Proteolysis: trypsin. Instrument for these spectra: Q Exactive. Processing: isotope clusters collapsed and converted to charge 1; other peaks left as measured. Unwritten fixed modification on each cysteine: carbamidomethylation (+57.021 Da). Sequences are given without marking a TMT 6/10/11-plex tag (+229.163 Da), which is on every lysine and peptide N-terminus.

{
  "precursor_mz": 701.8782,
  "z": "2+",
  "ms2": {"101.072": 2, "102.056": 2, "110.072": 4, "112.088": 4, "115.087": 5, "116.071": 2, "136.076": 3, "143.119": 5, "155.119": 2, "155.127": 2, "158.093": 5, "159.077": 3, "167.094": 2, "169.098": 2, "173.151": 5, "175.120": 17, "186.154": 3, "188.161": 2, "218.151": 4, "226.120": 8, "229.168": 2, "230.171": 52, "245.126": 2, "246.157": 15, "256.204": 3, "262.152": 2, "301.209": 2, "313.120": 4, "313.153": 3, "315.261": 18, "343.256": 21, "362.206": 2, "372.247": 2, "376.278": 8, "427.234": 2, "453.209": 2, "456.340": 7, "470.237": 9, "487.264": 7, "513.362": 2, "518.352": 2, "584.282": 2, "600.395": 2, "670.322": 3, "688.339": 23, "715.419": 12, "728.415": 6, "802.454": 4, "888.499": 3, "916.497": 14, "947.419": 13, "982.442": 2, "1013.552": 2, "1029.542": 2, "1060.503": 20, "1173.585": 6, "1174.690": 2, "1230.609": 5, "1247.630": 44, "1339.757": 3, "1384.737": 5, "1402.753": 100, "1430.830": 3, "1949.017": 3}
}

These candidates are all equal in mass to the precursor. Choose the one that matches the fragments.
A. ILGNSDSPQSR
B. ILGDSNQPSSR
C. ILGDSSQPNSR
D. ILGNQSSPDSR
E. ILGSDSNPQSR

E: ILGSDSNPQSR. b and y ions with a match: 10 for A, 9 for B, 10 for C, 7 for D and 14 for E.

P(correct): 0.99
Identified fragments: {"y1": 175.12, "y2": 262.15, "y4": 487.26, "y6": 688.34, "y9": 947.42, "y10": 1060.50, "b1": 343.26, "b2": 456.34, "b3": 513.36, "b4": 600.40, "b5": 715.42, "b6": 802.45, "b7": 916.50, "b8": 1013.55, "y1-NH3": 158.09, "y2-NH3": 245.13, "y4-NH3": 470.24, "y5-NH3": 584.28, "a1": 315.26, "a7": 888.50, "prec": 1402.75, "int. PQS": 313.15, "imm(Q)": 101.07, "imm(R-NH3)": 112.09, "tag ion": 230.17}